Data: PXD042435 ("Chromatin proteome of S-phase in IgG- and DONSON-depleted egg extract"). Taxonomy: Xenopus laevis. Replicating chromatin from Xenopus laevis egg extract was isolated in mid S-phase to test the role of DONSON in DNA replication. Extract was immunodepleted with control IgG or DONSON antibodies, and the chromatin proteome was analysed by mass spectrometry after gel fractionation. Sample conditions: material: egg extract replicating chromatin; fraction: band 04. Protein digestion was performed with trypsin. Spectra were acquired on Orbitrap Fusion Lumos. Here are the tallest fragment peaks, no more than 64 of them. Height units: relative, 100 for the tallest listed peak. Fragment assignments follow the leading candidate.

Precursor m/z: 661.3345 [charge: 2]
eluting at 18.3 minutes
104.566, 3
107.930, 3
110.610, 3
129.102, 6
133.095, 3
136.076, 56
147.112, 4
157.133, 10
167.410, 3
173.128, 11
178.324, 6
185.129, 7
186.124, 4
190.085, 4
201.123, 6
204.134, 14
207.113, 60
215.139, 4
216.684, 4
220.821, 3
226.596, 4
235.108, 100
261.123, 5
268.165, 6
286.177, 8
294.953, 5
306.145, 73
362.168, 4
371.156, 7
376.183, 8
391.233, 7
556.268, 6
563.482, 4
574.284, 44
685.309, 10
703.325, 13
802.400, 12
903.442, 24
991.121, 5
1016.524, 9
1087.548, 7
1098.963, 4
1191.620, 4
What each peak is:
- y1-H2O, 129.102
- imm Y, 136.076
- y1, 147.112
- int(AL-CO), 157.133
- int(TV-CO), 173.128
- int(AL), 185.129
- y2-H2O, 186.124
- int(TV), 201.123
- y2, 204.134
- a2, 207.113
- int(LT), 215.139
- b2, 235.108
- int(ALT-H2O), 268.165
- int(ALT), 286.177
- b3, 306.145
- int(PTGD), 371.156
- y4, 376.183
- y6-H2O, 556.268
- y6, 574.284
- y7-H2O, 685.309
- y7, 703.325
- y8, 802.400
- y9, 903.442
- y10, 1016.524
Ranking:
  YAALTVEPTGDGK (high, 99%)
PTMs: none
Chemical formula: C58H92N14O21
Calculated monoisotopic mass: 1320.6561 Da
Precursor mass error: -1.3 ppm
Backbone bonds with an ion: 9 of 12